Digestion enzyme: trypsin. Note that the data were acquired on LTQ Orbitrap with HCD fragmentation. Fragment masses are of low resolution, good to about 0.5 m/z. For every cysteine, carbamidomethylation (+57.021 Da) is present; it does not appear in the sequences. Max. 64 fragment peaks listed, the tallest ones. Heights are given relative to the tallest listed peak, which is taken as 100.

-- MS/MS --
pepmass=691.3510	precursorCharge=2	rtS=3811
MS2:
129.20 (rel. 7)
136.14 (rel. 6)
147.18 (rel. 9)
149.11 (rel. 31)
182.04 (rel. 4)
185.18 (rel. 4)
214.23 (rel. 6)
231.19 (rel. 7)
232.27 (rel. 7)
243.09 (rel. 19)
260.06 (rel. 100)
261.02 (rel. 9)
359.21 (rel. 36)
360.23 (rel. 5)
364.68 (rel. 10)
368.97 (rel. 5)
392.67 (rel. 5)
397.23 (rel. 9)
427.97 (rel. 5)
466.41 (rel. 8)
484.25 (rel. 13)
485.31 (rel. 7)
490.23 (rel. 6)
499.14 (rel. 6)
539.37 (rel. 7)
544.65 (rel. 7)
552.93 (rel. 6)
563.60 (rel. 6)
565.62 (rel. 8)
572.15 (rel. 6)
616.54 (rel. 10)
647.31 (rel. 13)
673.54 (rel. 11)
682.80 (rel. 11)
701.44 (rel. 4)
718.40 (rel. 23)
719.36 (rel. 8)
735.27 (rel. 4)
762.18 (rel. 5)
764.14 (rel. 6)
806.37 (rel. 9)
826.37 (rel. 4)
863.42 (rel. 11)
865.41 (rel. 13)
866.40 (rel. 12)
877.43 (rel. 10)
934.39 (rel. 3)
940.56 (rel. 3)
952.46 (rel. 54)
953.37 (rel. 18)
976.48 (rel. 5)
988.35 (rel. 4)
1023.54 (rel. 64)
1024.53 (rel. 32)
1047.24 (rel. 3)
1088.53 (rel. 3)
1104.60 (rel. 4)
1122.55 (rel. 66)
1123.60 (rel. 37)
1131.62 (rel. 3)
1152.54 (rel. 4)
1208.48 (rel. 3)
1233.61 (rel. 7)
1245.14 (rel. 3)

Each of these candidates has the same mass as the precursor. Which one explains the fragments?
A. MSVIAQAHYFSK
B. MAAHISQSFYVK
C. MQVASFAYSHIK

C, MQVASFAYSHIK. Count of matched b and y ions: 3 for A, 2 for B and 12 for C.

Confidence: confident
Peak annotations:
260.06,b2
1122.55,y10
1023.54,y9
952.46,y8
1123.60,y10 isotope
359.21,b3
1024.53,y9 isotope
718.40,y6
243.09,b2-NH3 or y2-NH3
953.37,y8 isotope
865.41,y7
484.25,y4
647.31,y5
147.18,y1
397.23,y3
719.36,y6 isotope
1233.61,y11-NH3
499.14,b5-H2O
136.14,immonium Y
360.23,b3 isotope
735.27,b7
934.39,y8-H2O